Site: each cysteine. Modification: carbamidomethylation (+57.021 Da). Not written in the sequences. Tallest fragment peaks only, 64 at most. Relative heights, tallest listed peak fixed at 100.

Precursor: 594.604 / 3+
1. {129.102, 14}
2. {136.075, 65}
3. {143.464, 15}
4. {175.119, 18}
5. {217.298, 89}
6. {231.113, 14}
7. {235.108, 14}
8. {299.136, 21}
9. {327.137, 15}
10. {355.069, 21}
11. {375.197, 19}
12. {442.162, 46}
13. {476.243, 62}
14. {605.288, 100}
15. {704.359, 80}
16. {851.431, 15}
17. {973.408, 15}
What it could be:
- YYDFVDQFVQ(deam)TAER	99%
Modified residues: deamidation on Q10
Monoisotopic mass: 1780.7944 Da
Explained intensity: 71%
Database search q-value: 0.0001
From protein: Malolactic enzyme (IGS65_008360, A0AAX1K1Q5)
Residues: 211-224
Precursor neutral mass: 1780.790 Da
Order not shown by the fragments: F4-Q7, A12-E13
Peak assignments:
imm(Y) 136.075
y1 175.119
a2 299.136
b2 327.137
y3 375.197
b3 442.162
y4 476.243
y5 605.288
y6 704.359
y7 851.431

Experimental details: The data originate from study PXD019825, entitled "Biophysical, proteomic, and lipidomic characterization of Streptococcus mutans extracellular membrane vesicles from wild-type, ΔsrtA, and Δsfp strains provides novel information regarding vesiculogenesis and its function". Organism: Streptococcus mutans serotype C. Experimental condition: material: cytoplasmic membrane; medium: Terleckyj defined medium; genotype: srtA deletion. The protein sample was treated with trypsin for digestion. The mass spectrometer used for acquisition was Q Exactive HF.